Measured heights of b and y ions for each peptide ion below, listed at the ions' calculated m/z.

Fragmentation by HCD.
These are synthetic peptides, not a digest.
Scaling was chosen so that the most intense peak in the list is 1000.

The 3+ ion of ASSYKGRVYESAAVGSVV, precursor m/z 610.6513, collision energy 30
118.086/240 y1
159.076/40 b2
217.155/130 y2
409.172/40 b4
571.285/40 b10^2
614.801/40 b11^2
650.320/310 b12^2
685.839/1000 b13^2
735.373/330 b14^2
750.389/20 b7
763.884/270 b15^2
807.400/300 b16^2
849.458/20 b8
856.934/20 b17^2
1012.521/20 b9
1141.564/20 b10
1299.633/20 b12
1370.670/30 b13

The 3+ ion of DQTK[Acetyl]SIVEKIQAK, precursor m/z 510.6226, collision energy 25
147.113/10 y1
218.150/10 y2
244.093/170 b2
345.140/20 b3
408.253/50 y7^2
459.293/20 y4
464.795/20 y8^2
508.311/130 y9^2
587.388/20 y5
593.364/210 y10^2
643.888/1000 y11^2
716.430/40 y6
815.499/30 y7
928.583/10 y8
1015.615/30 y9

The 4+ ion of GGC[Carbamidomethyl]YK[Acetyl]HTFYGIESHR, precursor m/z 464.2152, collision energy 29
115.050/230 b2
156.593/40 y2^2
175.119/240 y1
200.109/130 y3^2
264.630/90 y4^2
275.081/170 b3
312.178/140 y2
321.172/80 y5^2
349.683/120 y6^2
399.210/670 y3
416.204/40 y10^3
423.682/20 b7^2
431.214/240 y7^2
472.905/70 y11^3
497.216/20 b8^2
504.749/40 y8^2
527.260/150 y12^3
528.253/1000 y4
555.272/40 y9^2
607.258/20 b10^2
608.250/10 b5
623.802/110 y10^2
641.337/150 y5
698.358/540 y6
708.855/50 y11^2
861.421/220 y7
993.425/20 b8
1008.490/50 y8
1156.488/30 b9
1213.510/40 b10

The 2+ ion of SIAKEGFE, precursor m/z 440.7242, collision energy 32
148.060/230 y1
201.123/240 b2
272.160/10 b3
295.129/120 y2
352.150/20 y3
481.193/120 y4
586.320/30 b6
609.288/180 y5
680.325/1000 y6
733.388/30 b7
793.409/10 y7

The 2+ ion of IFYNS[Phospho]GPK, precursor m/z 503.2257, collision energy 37
147.113/1000 y1
244.166/490 y2
301.187/670 y3
468.185/100 y4
745.292/310 y6
892.360/200 y7

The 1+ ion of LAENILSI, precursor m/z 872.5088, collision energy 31
132.102/10 y1
185.128/260 b2
219.134/30 y2
314.171/190 b3
332.218/30 y3
428.214/1000 b4
541.298/730 b5
654.382/120 b6
741.414/40 b7

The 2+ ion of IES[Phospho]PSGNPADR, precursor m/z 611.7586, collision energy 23
175.119/110 y1
243.134/510 b2
290.146/80 y2
361.183/20 y3
407.196/140 y8^2
410.132/720 b3
458.236/590 y4
490.695/470 y9^2
555.217/340 y10^2
572.279/100 y5
629.300/230 y6
651.239/20 b6
716.332/120 y7
765.281/130 b7
813.385/1000 y8
980.383/510 y9
1048.398/50 b10
1109.426/50 y10

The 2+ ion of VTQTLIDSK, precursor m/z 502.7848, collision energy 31
147.113/100 y1
201.123/450 b2
234.145/840 y2
288.174/20 y5^2
329.182/20 b3
349.172/560 y3
402.727/40 y7^2
430.230/60 b4
453.251/80 y8^2
462.256/460 y4
543.314/20 b5
575.340/350 y5
676.388/1000 y6
804.446/570 y7
905.494/510 y8